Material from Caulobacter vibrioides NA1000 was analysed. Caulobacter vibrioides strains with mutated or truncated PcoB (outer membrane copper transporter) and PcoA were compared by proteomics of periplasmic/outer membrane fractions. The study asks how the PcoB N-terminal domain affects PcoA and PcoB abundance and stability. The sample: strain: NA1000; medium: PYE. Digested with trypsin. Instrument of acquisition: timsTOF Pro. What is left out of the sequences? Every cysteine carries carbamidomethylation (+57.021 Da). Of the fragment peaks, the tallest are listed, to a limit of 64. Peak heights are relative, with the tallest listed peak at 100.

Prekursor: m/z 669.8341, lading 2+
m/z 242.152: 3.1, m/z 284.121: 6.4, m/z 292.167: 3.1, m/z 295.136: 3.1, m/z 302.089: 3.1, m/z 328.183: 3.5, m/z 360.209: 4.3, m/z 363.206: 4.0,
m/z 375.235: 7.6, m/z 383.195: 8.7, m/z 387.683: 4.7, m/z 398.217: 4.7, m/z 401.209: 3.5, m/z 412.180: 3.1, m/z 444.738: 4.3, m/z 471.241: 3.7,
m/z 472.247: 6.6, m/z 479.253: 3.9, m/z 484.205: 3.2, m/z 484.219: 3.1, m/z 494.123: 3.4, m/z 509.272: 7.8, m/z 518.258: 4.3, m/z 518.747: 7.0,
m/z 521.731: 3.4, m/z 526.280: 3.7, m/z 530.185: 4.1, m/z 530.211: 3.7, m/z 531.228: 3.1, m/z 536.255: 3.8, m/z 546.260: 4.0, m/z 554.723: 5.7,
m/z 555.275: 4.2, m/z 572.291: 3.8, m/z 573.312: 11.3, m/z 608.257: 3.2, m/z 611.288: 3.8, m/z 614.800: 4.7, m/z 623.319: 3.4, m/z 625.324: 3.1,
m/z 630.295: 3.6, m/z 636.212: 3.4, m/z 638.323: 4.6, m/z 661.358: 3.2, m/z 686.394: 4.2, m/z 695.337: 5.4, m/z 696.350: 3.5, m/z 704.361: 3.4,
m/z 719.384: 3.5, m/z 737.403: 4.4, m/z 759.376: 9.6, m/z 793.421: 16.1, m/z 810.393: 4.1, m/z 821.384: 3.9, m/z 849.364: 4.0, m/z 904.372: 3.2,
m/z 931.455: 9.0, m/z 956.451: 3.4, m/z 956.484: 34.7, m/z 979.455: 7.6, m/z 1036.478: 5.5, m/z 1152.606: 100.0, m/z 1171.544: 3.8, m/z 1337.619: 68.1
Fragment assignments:
ion	m/z
y5	509.272
y6 +N	623.319
y8 +GI	793.421
y9 +Y	956.484
y11 +PV	1152.606
b3 +GEP	284.121
b4 +V	383.195
b5 +Y	546.260
b9	931.455
a5	518.258
Top hit: GEPVYGINTGFGK
Posterior probability: 99%
Molecular formula: C61H91N15O19
Monoisotopic mass: 1337.6616 Da
Precursor error: -5.9 ppm
Matched intensity: 40%
Bond coverage: 7 of 12
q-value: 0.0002
Protein: Histidine ammonia-lyase (hutH, B8H2S1)
Order taken from the database: G1-E2, G6-I7, G10-K13